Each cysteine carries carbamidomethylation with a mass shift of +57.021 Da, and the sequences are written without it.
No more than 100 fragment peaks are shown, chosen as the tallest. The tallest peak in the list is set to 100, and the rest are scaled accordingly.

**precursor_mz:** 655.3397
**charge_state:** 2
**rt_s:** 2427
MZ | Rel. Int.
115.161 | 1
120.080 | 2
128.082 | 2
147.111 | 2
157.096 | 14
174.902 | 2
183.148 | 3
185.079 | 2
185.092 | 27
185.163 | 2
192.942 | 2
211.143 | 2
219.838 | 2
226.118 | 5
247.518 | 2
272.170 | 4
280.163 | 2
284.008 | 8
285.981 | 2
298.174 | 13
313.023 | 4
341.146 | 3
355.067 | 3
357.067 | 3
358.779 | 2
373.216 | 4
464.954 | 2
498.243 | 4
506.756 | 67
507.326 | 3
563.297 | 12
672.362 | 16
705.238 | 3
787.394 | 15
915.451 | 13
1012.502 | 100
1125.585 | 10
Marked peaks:
mz,ion
157.096,a2
183.148,PL-CO internal
185.092,b2
211.143,PL internal
226.118,PQ internal
272.170,y2
280.163,b3-H2O
298.174,b3
341.146,PQD internal
373.216,y3
498.243,y9-NH3++
506.756,y9++
563.297,y10++
672.362,y6
787.394,y7
915.451,y8
1012.502,y9
1125.585,y10
Candidates, best first:
* SPLPQDGELTPR - 0.99
Calculated mass: 1308.6674 Da; Precursor error: -1.9 ppm; Bond coverage: 7 of 11; Protein's organism: Homo sapiens

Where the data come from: Material from Homo sapiens was analysed. Ion dissociation was performed by HCD.